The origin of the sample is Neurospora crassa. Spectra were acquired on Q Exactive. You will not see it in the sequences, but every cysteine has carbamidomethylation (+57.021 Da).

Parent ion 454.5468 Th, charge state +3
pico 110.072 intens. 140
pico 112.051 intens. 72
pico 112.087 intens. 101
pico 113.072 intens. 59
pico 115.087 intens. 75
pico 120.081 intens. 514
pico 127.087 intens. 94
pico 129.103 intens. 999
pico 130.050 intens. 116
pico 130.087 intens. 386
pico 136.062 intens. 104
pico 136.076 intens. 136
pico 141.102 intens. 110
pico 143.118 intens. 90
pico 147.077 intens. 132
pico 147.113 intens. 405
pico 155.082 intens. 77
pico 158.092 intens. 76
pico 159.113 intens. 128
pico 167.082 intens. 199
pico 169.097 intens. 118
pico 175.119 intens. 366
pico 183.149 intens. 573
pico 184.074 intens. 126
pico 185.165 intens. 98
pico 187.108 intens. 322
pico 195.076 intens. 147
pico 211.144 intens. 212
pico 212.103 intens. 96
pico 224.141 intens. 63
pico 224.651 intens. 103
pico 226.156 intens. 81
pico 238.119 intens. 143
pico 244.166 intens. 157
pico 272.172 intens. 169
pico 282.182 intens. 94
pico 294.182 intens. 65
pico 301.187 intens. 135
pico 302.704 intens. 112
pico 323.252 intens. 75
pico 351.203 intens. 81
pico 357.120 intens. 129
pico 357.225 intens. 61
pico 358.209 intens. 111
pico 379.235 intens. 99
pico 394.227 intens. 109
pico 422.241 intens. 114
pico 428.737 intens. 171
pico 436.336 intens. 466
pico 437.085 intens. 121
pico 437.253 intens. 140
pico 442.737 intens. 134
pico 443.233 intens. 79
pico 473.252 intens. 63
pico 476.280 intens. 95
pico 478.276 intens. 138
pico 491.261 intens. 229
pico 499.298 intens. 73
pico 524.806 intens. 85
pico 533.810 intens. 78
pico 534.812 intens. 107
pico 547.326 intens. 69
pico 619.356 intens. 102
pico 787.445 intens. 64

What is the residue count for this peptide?
12 residues long.

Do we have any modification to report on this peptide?
Yes. What should be reported: phosphorylation on S4 and phosphorylation on S8.

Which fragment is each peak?
- y1, 147.113
- y2, 294.182
- y3, 351.203
- y4, 422.241
- b2, 211.144
- y1-H2O, 129.103
- y1-NH3, 130.087
- y5-H3PO4, 491.261
- y6-H3PO4, 619.356
- y8-H3PO4, 787.445
- y8-H3PO4²⁺, 394.227
- b4-H3PO4, 379.235
- b6-H3PO4, 547.326
- a2, 183.149
- immonium F, 120.081

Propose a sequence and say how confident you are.
- PLVS[Phospho]PAKS[Phospho]AGFK - almost certain

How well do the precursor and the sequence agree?
The deviation from the calculated m/z of 454.5470 is -0.5 ppm.

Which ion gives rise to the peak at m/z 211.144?
At m/z 211.144 the ion is b2, which denotes the first 2 residues (PL), charge 1+.

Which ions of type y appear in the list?
y1, y2, y3 and y4.

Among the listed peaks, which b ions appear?
b2.